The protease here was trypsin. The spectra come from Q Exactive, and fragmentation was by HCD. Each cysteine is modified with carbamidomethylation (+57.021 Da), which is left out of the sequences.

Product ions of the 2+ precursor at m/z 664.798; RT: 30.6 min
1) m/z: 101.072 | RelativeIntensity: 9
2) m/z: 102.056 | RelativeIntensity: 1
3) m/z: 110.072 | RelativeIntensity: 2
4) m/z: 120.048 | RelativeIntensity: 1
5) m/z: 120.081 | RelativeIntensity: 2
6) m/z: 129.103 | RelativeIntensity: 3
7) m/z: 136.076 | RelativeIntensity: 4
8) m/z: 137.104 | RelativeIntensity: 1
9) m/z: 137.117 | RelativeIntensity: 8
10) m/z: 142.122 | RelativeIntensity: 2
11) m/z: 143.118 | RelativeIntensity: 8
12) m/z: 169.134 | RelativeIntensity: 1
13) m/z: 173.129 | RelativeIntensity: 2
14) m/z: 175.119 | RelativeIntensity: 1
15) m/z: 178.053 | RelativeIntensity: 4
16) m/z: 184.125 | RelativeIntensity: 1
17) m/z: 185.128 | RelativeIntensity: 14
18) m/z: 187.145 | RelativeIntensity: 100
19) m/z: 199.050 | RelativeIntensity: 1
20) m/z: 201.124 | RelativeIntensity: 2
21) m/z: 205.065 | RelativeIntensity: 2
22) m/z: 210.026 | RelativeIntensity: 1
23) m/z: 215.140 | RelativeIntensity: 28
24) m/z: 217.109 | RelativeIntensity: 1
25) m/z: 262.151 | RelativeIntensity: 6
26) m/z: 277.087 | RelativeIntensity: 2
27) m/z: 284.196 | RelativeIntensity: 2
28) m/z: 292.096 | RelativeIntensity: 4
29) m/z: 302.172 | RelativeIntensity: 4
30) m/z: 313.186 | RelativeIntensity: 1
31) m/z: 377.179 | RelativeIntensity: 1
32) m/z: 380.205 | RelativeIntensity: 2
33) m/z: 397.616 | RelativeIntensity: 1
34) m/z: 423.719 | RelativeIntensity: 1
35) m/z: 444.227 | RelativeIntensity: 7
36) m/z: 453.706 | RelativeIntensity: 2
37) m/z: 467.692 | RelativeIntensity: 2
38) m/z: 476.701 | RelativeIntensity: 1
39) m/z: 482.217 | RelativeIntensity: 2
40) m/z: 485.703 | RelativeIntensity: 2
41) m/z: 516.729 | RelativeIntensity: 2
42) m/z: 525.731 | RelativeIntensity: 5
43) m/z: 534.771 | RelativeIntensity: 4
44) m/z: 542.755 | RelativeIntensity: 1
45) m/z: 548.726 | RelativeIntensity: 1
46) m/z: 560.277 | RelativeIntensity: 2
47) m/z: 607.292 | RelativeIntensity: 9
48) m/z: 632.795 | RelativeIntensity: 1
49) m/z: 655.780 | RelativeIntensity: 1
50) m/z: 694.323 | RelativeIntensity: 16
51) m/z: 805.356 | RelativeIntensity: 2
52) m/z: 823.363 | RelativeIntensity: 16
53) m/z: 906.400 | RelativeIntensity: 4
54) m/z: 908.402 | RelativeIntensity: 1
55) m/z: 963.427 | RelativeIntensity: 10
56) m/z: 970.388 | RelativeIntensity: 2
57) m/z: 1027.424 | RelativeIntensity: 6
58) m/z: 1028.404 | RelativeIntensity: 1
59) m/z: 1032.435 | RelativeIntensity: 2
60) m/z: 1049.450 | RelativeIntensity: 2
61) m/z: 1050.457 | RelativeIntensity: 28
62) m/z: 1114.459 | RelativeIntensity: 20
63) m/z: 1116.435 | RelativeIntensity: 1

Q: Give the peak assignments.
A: [(185.128, "y(1)"), (284.196, "y(2)"), (444.227, "y(3)"), (607.292, "y(4)"), (694.323, "y(5)"), (823.363, "y(6)"), (970.388, "y(7)"), (485.703, "y(7)^2"), (1027.424, "y(8)"), (1114.459, "y(9)"), (215.140, "b(2)"), (302.172, "b(3)"), (805.356, "y(6)-18"), (906.400, "y(7)-64"), (453.706, "y(7)-64^2"), (476.701, "y(7)-18^2"), (963.427, "y(8)-64"), (1050.457, "y(9)-64"), (548.726, "y(9)-18^2"), (187.145, "a(2)"), (632.795, "parent-64^2"), (173.129, "internal LS-28"), (201.124, "internal LS"), (205.065, "internal GM(ox)"), (277.087, "internal M(ox)E"), (292.096, "internal SGM(ox)"), (102.056, "E immonium"), (136.076, "Y immonium")]

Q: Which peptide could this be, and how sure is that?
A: TLSGM(ox)ESYCVR(+10)
Conf.: confident, 99%

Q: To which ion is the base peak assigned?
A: You are looking at a(2) at m/z 187.145, which corresponds to the first 2 residues (TL), charge 1+, minus CO.